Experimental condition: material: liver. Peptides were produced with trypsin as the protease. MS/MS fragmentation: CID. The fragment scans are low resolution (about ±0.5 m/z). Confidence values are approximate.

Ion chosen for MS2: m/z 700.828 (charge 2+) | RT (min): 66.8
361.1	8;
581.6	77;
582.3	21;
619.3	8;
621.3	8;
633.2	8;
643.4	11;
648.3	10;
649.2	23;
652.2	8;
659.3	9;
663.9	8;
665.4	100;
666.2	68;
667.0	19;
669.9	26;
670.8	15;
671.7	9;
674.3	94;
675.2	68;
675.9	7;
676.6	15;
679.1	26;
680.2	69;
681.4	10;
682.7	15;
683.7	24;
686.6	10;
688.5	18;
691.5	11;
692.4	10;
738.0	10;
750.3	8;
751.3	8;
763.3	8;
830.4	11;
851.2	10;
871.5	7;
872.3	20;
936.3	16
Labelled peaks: y2 +WR = 361.1, y4 +FL = 621.3, y5 +E = 750.3, y6 +T = 851.2, b5-H2O = 633.2
Putative peptide: (+57.02)-FSEETEFLWR
Confidence: 25%
Measured neutral mass: 1399.641 Da